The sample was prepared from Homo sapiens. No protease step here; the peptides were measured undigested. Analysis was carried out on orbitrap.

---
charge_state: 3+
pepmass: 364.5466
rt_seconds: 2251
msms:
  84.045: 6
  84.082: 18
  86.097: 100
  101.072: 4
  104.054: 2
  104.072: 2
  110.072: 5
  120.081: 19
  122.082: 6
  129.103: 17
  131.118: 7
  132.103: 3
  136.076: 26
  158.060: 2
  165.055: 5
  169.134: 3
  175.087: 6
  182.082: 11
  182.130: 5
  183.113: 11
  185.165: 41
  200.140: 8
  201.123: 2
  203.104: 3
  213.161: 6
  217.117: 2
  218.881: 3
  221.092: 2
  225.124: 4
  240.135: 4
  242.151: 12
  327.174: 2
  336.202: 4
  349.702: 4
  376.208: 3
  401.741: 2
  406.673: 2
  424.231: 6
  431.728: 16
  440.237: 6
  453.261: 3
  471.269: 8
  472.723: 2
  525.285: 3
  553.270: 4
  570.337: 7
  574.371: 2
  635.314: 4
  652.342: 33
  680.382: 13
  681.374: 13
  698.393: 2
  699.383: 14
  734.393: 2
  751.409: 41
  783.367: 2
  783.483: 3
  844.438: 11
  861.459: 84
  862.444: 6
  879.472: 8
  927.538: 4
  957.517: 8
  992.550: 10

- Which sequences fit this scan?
  VIQVGREKY - 99%

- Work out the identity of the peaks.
  * 86.10 = imm. L/I
* 861.46 = y(7)-H2O+
* 185.17 = a(2)+
* 751.41 = y(6)+
* 652.34 = y(5)+
* 136.08 = imm. Y
* 84.08 = imm. K-NH3
* 431.73 = y(7)-NH3++
* 242.15 = internal-IQ
* 182.08 = y(1)+
* 992.55 = y(8)+
* 471.27 = internal-GREK
* 879.47 = y(7)+
* 213.16 = b(2)+
* 862.44 = y(7)-NH3+
* 84.05 = imm. E-H2O
* 440.24 = y(7)++
* 101.07 = imm. Q
* 635.31 = y(5)-NH3+
* 376.21 = y(6)++
* 734.39 = y(6)-NH3+